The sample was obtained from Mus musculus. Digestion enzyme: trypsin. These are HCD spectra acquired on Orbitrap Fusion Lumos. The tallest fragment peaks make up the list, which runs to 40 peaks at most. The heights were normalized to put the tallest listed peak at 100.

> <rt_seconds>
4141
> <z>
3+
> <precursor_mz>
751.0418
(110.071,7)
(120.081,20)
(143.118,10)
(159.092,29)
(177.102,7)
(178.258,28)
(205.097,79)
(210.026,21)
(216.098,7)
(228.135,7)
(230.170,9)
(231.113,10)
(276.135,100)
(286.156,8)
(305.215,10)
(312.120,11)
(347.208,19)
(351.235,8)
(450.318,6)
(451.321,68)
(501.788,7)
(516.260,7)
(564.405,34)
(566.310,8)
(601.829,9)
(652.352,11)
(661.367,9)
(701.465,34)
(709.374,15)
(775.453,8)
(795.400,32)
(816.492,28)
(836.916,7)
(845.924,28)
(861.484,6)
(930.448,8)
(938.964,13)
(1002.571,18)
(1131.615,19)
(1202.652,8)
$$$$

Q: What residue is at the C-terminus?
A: The residue is lysine (K).

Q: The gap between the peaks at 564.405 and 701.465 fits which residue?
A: Peak-to-peak difference 137.060; matches histidine (H), residue mass 137.059.

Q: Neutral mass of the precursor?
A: The value is 2250.104 Da, the product of (m/z − 1.00728) and 3.

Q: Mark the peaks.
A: H immonium = 110.071 | F immonium = 120.081 | W immonium = 159.092 | a(2) = 177.102 | b(2) = 205.097 | NT internal = 216.098 | GAV internal = 228.135 | b(3) = 276.135 | VW internal = 286.156 | cleaved tag = 305.215 | y(3)(2+) = 351.235 | y(1) = 451.321 | y(5)(2+) = 501.788 | y(2) = 564.405 | y(6)(2+) = 566.310 | y(7)(2+) = 601.829 | y(8)(2+) = 652.352 | y(3) = 701.465 | y(9)(2+) = 709.374 | y(11)(2+) = 795.400 | y(4) = 816.492 | y(12)-H2O(2+) = 836.916 | y(12)(2+) = 845.924 | y(13)-NH3(2+) = 930.448 | y(13)(2+) = 938.964 | y(5) = 1002.571 | y(6) = 1131.615 | y(7) = 1202.652

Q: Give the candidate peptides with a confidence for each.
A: {"FGAVWTGDNTAEWDHLK[TMTpro]": 0.99}

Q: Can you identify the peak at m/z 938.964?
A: The peak at m/z 938.964 comes from y(13)(2+), that is, the last 13 residues (WTGDNTAEWDHLK), charge 2+.